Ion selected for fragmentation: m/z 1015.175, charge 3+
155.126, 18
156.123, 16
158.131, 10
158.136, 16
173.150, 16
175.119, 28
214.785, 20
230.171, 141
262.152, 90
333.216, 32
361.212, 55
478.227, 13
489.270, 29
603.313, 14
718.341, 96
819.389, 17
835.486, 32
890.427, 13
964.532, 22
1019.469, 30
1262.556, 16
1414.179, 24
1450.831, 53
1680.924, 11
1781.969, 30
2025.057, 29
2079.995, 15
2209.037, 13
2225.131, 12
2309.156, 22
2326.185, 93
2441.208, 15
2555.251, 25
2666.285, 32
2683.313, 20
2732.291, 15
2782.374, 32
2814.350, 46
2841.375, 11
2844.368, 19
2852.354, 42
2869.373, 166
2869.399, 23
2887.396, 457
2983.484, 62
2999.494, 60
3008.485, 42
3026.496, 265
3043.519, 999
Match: [TMT6plex]-MQNDTAENETTEK[TMT6plex]EEK[TMT6plex]SESR
Conf.: confident, 99%
Chemical formula: C115[13C]12H210N31[15N]3O49S
Calculated mass: 3042.5020 Da
Bonds covered: 15 of 19
Protein: Caldesmon (CALD1, Q05682)
Protein positions: 137-156
Organism: Homo sapiens
Neutral mass: 3042.503 Da
Order not shown by the fragments: N8-E9, T11-E12, K13-E14, S17-E18
What each peak is: {"y1": 175.119, "y2": 262.152, "y4": 478.227, "y5": 835.486, "y6": 964.532, "y8": 1450.831, "y10": 1680.924, "y11": 1781.969, "y13": 2025.057, "y15": 2225.131, "y16": 2326.185, "y17": 2441.208, "y18": 2555.251, "y19": 2683.313, "b1": 361.212, "b2": 489.270, "b3": 603.313, "b4": 718.341, "b5": 819.389, "b6": 890.427, "b7": 1019.469, "b9": 1262.556, "b14": 2079.995, "b15": 2209.037, "b18": 2782.374, "b19": 2869.399, "y16-NH3": 2309.156, "y19-NH3": 2666.285, "a1": 333.216, "prec": 3043.519, "whole tag": 230.171}

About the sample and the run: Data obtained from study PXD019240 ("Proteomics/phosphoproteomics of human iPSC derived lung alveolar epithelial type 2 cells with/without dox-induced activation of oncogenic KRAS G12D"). Organism of origin: Homo sapiens. Recorded for this sample: strain: iPSC line with NKX2-1 GFP and SFTPC tdTomato reporters; material: iPSC-derived alveolar epithelial type 2 cells; genotype: doxycycline-inducible KRAS G12D in AAVS1; extract: whole proteome; tmt mix: doxycycline vs vehicle. Protease for the digest: trypsin. Mass spectrometer used: Q Exactive HF-X. Processing: isotope clusters collapsed and converted to charge 1; other peaks left as measured.